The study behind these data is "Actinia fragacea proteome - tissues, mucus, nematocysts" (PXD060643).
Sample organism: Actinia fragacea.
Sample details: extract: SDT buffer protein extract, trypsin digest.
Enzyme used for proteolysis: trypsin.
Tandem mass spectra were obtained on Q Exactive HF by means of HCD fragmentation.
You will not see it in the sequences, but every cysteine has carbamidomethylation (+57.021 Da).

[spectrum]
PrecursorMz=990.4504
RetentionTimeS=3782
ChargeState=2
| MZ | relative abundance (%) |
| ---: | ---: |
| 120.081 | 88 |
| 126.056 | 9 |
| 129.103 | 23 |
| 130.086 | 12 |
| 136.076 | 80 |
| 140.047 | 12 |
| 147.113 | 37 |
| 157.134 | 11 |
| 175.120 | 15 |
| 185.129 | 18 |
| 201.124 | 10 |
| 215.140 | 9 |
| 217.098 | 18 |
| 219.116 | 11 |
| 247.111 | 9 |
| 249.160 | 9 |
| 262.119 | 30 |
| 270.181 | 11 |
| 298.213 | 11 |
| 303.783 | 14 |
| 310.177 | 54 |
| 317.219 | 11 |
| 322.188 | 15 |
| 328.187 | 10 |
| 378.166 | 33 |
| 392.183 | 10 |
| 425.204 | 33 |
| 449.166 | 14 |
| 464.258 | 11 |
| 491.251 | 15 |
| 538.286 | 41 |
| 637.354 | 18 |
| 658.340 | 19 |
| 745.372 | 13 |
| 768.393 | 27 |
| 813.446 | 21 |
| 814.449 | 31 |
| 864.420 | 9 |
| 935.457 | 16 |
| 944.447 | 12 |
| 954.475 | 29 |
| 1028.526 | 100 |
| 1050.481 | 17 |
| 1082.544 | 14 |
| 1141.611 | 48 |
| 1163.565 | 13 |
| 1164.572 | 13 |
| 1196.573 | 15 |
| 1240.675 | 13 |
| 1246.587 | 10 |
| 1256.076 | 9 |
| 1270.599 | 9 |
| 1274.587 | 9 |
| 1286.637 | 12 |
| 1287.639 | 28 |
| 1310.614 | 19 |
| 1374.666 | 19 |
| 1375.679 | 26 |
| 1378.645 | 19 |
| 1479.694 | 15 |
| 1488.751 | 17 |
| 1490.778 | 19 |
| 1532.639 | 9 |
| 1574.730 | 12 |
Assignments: Imm-F 120.08; y(1)-18 129.10; y(1)-17 130.09; Imm-Y 136.08; y(1) 147.11; b(2) 262.12; y(2) 310.18; internal VLD 328.19; internal LDY 392.18; y(3) 425.20; internal VLDY 491.25; y(4) 538.29; y(5) 637.35; y(6) 768.39; y(7) 954.48; y(8) 1082.54; y(9) 1196.57; y(10) 1310.61; y(12) 1574.73
Possible peptides:
#1 FNSGTYNNQWMVLDYK, 99%
Modified residues: none
Elemental formula: C90H126N22O27S
Precursor mass error: -1.1 ppm
Matched intensity: 42%
Precursor neutral mass: 1978.886 Da